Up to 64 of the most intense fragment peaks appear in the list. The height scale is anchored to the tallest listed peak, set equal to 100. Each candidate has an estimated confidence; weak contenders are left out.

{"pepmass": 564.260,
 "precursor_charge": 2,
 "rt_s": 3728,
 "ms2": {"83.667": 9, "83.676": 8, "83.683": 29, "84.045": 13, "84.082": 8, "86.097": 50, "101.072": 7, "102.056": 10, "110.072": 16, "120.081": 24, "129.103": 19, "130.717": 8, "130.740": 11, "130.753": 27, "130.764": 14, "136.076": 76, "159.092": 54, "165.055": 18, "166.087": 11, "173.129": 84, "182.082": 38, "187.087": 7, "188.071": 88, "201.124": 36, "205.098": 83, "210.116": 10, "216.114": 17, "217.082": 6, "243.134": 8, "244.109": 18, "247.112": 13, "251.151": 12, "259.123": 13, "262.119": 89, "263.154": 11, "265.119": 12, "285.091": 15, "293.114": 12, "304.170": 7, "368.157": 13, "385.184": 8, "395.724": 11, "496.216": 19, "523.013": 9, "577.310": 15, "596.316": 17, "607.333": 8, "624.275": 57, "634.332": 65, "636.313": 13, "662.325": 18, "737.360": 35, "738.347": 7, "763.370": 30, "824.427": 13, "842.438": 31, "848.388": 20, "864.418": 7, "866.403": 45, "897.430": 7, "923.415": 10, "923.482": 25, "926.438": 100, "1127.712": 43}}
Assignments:
| m/z | ion |
|---|---|
| 205.098 | y(1) |
| 262.119 | y(2) |
| 897.430 | y(7) |
| 368.157 | b(3) |
| 496.216 | b(4) |
| 624.275 | b(5) |
| 737.360 | b(6) |
| 866.403 | b(7) |
| 187.087 | y(1)-H2O |
| 244.109 | y(2)-H2O |
| 848.388 | b(7)-H2O |
| 84.045 | imm(E-H2O) |
| 86.097 | imm(L/I) |
| 101.072 | imm(Q) |
| 102.056 | imm(E) |
| 110.072 | imm(H) |
| 159.092 | imm(W) |
Proposed sequence: TEHQQLEGW
Probability correct: 99%
Alternative assignments: none close
Modifications: none
Formula: C49H70N14O17
Matched intensity: 34%
Bond coverage: 7 of 8
Order not fixed by the main ion series: T1-E2

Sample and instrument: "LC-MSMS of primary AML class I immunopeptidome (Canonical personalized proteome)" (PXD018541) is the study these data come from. Species: Homo sapiens. Recorded for this sample: material: xenograft tumor from NSG mouse; clinical group: acute myeloid leukemia; extract: MHC class I peptides. Enzyme field: none; sample not digested. Measured on Q Exactive HF.